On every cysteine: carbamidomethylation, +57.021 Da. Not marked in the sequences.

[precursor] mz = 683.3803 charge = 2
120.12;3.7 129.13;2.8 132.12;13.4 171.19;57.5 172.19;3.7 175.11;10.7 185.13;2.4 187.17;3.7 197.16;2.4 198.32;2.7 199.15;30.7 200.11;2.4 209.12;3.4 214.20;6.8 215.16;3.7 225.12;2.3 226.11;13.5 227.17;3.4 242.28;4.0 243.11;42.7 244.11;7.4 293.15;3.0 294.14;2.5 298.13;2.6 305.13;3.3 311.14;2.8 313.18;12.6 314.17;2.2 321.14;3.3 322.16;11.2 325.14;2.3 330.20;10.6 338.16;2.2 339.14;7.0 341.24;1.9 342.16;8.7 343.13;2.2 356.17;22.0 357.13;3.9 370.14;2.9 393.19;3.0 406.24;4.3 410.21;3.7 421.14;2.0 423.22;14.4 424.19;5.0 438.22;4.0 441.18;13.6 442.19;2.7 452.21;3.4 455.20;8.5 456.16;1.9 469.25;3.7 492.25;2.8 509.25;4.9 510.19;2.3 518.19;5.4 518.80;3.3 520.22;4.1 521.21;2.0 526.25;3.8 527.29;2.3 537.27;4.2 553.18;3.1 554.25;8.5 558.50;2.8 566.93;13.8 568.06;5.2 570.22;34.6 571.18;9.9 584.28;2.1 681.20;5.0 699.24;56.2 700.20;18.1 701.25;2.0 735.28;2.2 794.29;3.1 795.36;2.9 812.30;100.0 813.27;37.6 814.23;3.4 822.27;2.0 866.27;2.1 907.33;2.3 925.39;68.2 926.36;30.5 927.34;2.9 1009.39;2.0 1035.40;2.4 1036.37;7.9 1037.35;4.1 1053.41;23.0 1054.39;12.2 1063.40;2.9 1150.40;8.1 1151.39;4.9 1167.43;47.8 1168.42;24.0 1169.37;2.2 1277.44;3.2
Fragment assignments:
175.11 y1
322.16 y2
570.22 y4
699.24 y5
812.30 y6
925.39 y7
1053.41 y8
1167.43 y9
199.15 b2
313.18 b3
441.18 b4
554.25 b5
305.13 y2-NH3
553.18 y4-NH3
681.20 y5-H2O
794.29 y6-H2O
1035.40 y8-H2O
1150.40 y9-NH3
537.27 b5-NH3
171.19 a2
423.22 y3 or b4-H2O
120.12 immonium F
442.19 b4 iso1
571.18 y4 iso1
700.20 y5 iso1
813.27 y6 iso1
926.36 y7 iso1
1054.39 y8 iso1
1151.39 y9-NH3 iso1
1168.42 y9 iso1
Ranked matches:
  VVNQLLEFTFR: 0.99
Precursor mass error: +0.6 ppm | Observed mass: 1364.746 Da | Order not shown by the fragments: F8-T9

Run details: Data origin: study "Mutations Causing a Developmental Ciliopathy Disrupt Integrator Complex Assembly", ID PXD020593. The study covers Drosophila melanogaster and Homo sapiens. Protein cleavage by trypsin. Tandem mass spectra were obtained on Orbitrap Fusion. Fragment masses are of low resolution, good to about 0.5 m/z.